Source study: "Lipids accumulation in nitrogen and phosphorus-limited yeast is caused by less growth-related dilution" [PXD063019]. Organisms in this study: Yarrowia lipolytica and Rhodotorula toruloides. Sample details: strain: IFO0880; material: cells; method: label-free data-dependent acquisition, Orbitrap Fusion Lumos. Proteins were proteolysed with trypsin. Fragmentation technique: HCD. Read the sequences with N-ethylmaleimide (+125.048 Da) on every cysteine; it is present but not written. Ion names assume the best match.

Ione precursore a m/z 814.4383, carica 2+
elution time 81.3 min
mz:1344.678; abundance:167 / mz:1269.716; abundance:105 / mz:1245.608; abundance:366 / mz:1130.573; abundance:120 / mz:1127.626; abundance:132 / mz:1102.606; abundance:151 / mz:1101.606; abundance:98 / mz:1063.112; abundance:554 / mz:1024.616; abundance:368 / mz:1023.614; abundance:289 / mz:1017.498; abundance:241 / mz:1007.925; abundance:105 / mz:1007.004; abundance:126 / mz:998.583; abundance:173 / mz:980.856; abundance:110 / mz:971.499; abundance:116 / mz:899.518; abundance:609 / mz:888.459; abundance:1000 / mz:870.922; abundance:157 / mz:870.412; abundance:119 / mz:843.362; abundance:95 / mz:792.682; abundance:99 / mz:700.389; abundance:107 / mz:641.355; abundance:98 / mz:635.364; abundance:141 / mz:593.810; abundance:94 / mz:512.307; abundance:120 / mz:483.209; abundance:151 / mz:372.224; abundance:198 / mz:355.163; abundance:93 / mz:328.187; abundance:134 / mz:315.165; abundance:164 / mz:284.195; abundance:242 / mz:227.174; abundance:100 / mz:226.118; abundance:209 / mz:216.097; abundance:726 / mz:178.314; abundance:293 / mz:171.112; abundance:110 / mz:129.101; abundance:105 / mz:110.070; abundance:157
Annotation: y8 888.459, y9 +E 1017.498, y10 +L 1130.573, y11 +D 1245.608, y12 +V 1344.678, b2 +AV 171.112, b3 +L 284.195, internal-LVD 328.187
Rank 1: AVLVDLEPGTMDVIR
Reliability: 0.90
Other possibilities: none
Monoisotopic mass: 1626.8651 Da
Precursor error: -1.9 ppm
Matched intensity: 28%
Neutral mass: 1626.862 Da
Order not fixed by the main ion series: A1-V2, P8-R15